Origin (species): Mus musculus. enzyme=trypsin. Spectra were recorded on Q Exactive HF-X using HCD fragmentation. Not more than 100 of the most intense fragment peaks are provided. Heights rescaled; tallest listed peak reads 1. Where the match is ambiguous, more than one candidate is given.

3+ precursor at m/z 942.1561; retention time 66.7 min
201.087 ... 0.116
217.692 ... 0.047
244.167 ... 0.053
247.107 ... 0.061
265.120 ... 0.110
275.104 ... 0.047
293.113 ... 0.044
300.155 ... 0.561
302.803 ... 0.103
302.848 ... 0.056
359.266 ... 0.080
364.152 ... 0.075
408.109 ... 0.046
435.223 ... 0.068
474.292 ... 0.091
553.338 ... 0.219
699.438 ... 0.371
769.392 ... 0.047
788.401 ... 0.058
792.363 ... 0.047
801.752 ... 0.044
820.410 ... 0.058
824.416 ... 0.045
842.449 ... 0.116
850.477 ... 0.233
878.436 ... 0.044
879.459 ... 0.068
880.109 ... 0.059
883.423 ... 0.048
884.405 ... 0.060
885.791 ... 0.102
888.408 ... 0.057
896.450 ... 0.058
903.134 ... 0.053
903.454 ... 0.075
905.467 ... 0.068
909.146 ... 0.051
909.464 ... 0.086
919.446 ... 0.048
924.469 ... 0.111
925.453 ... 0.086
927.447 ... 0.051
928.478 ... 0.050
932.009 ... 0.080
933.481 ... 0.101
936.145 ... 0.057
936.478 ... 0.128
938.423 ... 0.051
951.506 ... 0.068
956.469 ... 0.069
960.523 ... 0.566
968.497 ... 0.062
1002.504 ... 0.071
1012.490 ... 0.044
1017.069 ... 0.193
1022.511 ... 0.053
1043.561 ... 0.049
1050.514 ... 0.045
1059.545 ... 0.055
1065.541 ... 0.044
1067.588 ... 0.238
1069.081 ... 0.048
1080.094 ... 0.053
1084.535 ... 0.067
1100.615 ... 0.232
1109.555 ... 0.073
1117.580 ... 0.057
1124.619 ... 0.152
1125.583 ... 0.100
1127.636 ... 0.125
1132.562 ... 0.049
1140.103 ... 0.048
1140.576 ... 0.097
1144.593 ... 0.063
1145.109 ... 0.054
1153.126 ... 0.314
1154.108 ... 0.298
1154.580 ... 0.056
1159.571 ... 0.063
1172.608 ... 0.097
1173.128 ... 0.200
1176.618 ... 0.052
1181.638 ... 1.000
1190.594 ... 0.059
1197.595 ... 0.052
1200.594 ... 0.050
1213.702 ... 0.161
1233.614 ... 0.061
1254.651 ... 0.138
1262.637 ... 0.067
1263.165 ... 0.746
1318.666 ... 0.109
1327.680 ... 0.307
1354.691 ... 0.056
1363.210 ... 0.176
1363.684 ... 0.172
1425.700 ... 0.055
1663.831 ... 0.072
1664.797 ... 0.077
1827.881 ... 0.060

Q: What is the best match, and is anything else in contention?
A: VAEYGGNTLGYGSRSVLGTGWPKDLVK
Confidence: 99%

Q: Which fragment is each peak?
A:
ion	m/z
y3 +LVK	359.27
y4 +D	474.29
y6 +PK	699.44
y10	1100.62
y11 +L	1213.70
y16^2	850.48
y17^2 +Y	932.01
y18^2 +G	960.52
y19^2 +L	1017.07
y20^2 +T	1067.59
y21^2 +N	1124.62
y22^2 +G	1153.13
y23^2 +G	1181.64
y24^2 +Y	1263.17
y24^3	842.45
y25^2 +E	1327.68
y26^2 +A	1363.21
y26^3	909.15
b3 +VAE	300.16
b8	792.36
b14	1425.70
b24^2	1233.61
y18-H2O^2	951.51
y22-NH3^2	1144.59
y23-H2O^2	1172.61
y23-NH3^2	1173.13
y24-NH3^2	1254.65
y25-H2O^2	1318.67
y26-NH3^2	1354.69
b9-NH3	888.41
precursor-H2O^3	936.15
precursor-NH3^3	936.48
int(AE)	201.09
int(EY-CO)	265.12
int(EY-H2O)	275.10
int(EY)	293.11
int(AEY)	364.15
int(TLGY)	435.22
int(PKDLV)	553.34